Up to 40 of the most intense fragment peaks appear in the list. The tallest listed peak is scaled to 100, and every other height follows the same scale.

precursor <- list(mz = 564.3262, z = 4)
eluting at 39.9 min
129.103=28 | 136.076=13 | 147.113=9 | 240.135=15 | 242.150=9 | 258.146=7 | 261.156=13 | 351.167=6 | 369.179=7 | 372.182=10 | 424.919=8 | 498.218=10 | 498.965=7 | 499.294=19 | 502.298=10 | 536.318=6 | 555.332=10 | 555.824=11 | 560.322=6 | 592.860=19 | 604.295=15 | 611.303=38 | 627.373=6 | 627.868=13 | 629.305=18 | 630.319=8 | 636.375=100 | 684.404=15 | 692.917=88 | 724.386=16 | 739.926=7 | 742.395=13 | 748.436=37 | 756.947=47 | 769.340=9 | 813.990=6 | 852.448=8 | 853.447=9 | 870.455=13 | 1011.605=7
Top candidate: EKEELLQLSIERGKVLQNK - very strong, 99%
Chemical formula: C98H172N28O32
Theoretical neutral mass: 2253.2692 Da
Bonds covered: 9 of 18
Measured neutral mass: 2253.276 Da
Order not shown by the fragments: E1-K2, E3-L6, E11-V15, L16-Q17
Assignments: {"y1-H2O": 129.103, "y1": 147.113, "b2-H2O": 240.135, "internal LQ": 242.150, "b2": 258.146, "y2": 261.156, "b3-H2O": 369.179, "b4-H2O": 498.218, "y4": 502.298, "y9++": 536.318, "y10++": 592.860, "b5-H2O": 611.303, "y11-H2O++": 627.373, "y11-NH3++": 627.868, "y11++": 636.375, "y12-NH3++": 684.404, "y12++": 692.917, "b6-H2O": 724.386, "b6": 742.395, "y13-NH3++": 748.436, "y13++": 756.947, "b7-H2O": 852.448, "b7-H2O 13C": 853.447, "b7": 870.455}

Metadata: The sample was prepared from Homo sapiens. Digested with trypsin. Fragmentation = HCD.